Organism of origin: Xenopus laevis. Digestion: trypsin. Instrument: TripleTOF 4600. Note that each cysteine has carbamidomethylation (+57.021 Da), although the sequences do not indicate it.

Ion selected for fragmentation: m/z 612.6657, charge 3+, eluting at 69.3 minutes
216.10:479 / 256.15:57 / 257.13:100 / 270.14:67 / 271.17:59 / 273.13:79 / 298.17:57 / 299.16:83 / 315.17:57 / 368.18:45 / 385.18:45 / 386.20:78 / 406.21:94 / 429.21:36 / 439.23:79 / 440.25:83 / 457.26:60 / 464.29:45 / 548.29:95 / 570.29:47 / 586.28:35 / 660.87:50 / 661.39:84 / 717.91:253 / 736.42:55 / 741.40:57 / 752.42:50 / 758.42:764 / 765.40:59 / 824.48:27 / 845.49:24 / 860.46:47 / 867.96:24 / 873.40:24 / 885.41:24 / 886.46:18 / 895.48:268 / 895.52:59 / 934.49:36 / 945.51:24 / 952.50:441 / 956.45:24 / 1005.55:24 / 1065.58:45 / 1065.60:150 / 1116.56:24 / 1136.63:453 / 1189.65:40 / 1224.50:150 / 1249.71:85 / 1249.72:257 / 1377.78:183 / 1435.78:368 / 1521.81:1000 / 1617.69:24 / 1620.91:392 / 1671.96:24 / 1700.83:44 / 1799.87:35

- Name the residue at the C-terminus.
  R (arginine).

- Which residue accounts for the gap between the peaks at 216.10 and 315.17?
  Subtraction gives 99.07, which matches the residue mass of valine (V) (99.07).

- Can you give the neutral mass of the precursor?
  1834.975 Da, obtained as 3 × (m/z − 1.00728).

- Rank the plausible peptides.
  {"TNVSGGAIALGHPLAASGSR": "99%"}

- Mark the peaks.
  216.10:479 b2 / 256.15:57 ? / 257.13:100 ? / 270.14:67 ? / 271.17:59 ? / 273.13:79 ? / 298.17:57 ? / 299.16:83 ? / 315.17:57 b3 / 368.18:45 ? / 385.18:45 b4-17 / 386.20:78 ? / 406.21:94 y4 / 429.21:36 ? / 439.23:79 y9-18^2 / 440.25:83 ? / 457.26:60 ? / 464.29:45 ? / 548.29:95 y6 / 570.29:47 ? / 586.28:35 ? / 660.87:50 y14^2 / 661.39:84 ? / 717.91:253 ? / 736.42:55 ? / 741.40:57 y8-17 / 752.42:50 y17-18^2 / 758.42:764 y8 / 765.40:59 ? / 824.48:27 ? / 845.49:24 ? / 860.46:47 ? / 867.96:24 y19^2 / 873.40:24 ? / 885.41:24 ? / 886.46:18 ? / 895.48:268 y9 / 895.52:59 ? / 934.49:36 y10-18 / 945.51:24 ? / 952.50:441 y10 / 956.45:24 ? / 1005.55:24 ? / 1065.58:45 y11 / 1065.60:150 ? / 1116.56:24 ? / 1136.63:453 y12 / 1189.65:40 ? / 1224.50:150 ? / 1249.71:85 y13 / 1249.72:257 ? / 1377.78:183 y15 / 1435.78:368 ? / 1521.81:1000 y17 / 1617.69:24 ? / 1620.91:392 y18 / 1671.96:24 ? / 1700.83:44 ? / 1799.87:35 ?

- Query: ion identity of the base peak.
  At m/z 1521.81 the ion is y17, which denotes the last 17 residues (SGGAIALGHPLAASGSR), charge 1+.

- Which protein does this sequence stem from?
  3-ketoacyl-CoA thiolase, mitochondrial isoform X1 (acaa2.S, A0A8J1M5I0), residues 344 to 363 (shared; other genes: 1).

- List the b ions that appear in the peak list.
  b2 and b3.

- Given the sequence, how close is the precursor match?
  Theoretical m/z = 612.6623, thus error = +5.6 ppm.